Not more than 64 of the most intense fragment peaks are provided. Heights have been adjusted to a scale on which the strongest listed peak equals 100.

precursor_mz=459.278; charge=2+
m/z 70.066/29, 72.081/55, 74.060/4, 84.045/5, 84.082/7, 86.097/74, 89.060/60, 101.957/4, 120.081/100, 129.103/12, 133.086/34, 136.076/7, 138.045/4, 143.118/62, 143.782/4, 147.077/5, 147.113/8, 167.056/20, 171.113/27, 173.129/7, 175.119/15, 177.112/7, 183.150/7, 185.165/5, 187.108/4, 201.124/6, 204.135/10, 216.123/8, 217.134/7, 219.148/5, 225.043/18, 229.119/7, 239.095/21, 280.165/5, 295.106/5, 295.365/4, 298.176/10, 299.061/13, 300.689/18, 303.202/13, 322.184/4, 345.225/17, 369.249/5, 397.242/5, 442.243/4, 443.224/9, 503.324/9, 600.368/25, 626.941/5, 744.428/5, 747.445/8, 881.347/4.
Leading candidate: AVFPSIVGK 0.99
PTMs: none
Chemical formula: C44H72N10O11
Theoretical neutral mass: 916.5382 Da
Backbone bonds with an ion: 6 of 8
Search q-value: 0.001
Order not fixed by the main ion series: A1-V2, S5-I6
What each peak is: 147.11 is y1; 204.14 is y2; 303.20 is y3; 503.32 is y5; 600.37 is y6; 300.69 is y6^2; 747.45 is y7; 171.11 is b2; 129.10 is y1-H2O; 187.11 is y2-NH3; 143.12 is a2; 173.13 is internal-SI-CO; 201.12 is internal-SI; 280.17 is internal-PSI-H2O; 298.18 is internal-PSI; 397.24 is internal-PSIV; 70.07 is imm(P); 72.08 is imm(V); 84.08 is imm(K-NH3); 86.10 is imm(L/I); 120.08 is imm(F)

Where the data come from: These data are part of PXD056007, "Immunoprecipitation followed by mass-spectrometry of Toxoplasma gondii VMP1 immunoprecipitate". Species of origin: Toxoplasma gondii RH. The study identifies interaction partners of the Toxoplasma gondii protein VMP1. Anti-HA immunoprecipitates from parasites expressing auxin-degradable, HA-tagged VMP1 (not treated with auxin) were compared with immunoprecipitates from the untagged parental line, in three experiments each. Sample details: strain: RH TIR1; material: tachyzoites grown in human foreskin fibroblasts; genotype: parental (RHTIR1); treatment: no auxin (IAA); time: 48 h post-infection; extract: anti-HA immunoprecipitate. Proteins were proteolysed with trypsin. Acquired on Q Exactive HF with HCD.